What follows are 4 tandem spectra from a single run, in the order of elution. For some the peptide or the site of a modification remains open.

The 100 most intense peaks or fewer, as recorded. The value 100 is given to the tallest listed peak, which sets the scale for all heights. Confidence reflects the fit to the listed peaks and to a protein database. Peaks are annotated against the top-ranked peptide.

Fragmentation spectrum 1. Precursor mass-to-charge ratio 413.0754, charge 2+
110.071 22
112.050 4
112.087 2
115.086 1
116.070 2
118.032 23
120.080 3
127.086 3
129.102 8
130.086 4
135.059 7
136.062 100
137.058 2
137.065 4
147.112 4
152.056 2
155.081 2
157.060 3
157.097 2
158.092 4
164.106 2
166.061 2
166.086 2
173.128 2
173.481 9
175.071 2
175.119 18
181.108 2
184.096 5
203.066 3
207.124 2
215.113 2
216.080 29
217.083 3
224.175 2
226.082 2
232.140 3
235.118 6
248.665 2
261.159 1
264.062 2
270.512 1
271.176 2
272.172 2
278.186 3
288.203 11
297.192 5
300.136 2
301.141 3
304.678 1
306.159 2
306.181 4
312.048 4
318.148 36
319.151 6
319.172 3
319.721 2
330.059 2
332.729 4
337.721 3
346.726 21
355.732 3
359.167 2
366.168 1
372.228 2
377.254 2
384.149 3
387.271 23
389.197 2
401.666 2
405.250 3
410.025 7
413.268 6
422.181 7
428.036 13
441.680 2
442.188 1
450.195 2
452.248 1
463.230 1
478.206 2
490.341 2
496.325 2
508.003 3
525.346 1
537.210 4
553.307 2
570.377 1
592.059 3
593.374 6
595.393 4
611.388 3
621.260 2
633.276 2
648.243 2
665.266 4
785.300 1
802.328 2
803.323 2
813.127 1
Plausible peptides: unassigned
Neutral mass: 824.136 Da

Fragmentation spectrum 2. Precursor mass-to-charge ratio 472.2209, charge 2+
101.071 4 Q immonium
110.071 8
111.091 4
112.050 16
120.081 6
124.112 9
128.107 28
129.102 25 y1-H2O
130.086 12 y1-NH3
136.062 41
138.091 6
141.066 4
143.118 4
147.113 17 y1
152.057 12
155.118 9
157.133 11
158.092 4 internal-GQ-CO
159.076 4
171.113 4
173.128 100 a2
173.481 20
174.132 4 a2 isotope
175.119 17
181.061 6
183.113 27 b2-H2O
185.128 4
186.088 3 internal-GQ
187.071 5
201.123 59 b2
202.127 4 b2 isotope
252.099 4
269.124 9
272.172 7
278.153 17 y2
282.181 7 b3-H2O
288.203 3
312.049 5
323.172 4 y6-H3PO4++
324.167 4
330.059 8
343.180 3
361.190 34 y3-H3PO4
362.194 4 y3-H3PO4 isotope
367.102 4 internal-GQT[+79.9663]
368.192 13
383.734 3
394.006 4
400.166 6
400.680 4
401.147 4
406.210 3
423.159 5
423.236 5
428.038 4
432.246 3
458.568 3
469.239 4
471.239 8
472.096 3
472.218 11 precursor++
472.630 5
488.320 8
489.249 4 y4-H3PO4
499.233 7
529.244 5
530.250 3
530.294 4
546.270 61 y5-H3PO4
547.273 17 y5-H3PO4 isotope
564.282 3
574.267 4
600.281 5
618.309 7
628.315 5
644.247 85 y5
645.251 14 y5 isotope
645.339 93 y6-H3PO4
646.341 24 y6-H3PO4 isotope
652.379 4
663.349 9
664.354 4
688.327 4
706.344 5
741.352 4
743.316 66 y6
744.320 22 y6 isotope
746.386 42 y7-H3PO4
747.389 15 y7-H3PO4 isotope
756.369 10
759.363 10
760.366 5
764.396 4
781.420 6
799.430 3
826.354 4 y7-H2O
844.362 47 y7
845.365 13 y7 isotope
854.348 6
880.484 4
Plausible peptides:
1) VTVGQT[+79.9663]MK, probability 0.98
PTMs: phosphorylation on T6; Monoisotopic mass: 942.4246 Da; Precursor mass error: +2.8 ppm; Protein match: Uncharacterized protein (K1I37_07520, T0BW91); Location: 76-83; Organism: Alicyclobacillus acidoterrestris; Neutral mass: 942.427 Da

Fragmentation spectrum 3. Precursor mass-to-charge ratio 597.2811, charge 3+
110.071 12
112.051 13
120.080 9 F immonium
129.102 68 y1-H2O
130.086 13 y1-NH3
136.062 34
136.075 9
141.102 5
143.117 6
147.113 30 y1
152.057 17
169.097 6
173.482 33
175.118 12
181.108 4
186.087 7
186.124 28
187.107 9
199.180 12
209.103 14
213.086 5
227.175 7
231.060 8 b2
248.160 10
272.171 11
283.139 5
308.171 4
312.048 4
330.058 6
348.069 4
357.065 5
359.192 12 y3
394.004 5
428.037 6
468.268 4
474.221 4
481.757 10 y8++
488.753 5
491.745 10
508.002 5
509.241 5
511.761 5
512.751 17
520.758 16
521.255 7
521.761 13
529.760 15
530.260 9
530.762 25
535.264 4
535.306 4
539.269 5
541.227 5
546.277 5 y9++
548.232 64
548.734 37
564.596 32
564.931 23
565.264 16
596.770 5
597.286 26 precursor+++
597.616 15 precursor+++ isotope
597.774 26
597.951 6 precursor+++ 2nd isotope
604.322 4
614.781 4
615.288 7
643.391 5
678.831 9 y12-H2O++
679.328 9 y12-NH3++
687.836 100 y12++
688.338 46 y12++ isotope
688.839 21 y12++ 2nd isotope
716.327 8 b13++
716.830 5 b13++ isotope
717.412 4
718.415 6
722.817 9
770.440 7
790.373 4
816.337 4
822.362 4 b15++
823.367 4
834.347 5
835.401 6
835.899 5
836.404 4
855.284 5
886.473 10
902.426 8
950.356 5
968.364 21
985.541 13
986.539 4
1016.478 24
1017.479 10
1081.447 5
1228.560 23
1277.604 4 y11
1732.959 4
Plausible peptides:
1) DDGKPADESRFVNPDK, probability 0.90
PTMs: none; Monoisotopic mass: 1788.8279 Da; Precursor mass error: -3.6 ppm; Protein match: NAD-dependent epimerase/dehydratase family protein (K1I37_18760, T0D9K1); Location: 122-137; Organism: Alicyclobacillus acidoterrestris; Neutral mass: 1788.821 Da

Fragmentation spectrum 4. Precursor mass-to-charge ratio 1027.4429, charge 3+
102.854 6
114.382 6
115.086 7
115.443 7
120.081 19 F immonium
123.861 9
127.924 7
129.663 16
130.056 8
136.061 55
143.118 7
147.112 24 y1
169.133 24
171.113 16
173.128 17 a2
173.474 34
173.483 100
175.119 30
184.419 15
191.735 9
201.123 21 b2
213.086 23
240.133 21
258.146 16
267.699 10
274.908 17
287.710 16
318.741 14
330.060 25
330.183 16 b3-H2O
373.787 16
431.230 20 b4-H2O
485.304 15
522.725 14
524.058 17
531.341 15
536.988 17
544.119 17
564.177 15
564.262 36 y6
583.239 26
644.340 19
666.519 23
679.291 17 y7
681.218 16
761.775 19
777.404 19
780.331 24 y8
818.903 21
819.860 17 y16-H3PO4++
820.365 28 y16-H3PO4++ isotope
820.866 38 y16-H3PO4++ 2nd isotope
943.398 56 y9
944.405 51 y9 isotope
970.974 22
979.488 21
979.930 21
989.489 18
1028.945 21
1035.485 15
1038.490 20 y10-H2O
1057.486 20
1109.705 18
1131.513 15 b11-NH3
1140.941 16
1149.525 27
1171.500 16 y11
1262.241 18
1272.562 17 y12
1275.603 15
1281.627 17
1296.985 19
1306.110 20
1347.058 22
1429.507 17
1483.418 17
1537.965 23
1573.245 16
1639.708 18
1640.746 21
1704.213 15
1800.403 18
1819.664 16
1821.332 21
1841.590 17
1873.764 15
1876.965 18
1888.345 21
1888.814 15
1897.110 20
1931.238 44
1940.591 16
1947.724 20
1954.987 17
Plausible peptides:
1) VTFTVEDANGNPVPDT[+79.9663]ATDIYTDGSASDK, probability 0.80
Neutral mass: 3079.307 Da

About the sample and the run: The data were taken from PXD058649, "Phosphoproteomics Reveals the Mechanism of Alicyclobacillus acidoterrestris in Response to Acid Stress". The sample under study is from Alicyclobacillus acidoterrestris. Conditions of this sample: material: cells; medium: AAM medium. enzyme=trypsin. These are HCD spectra acquired on Q Exactive HF.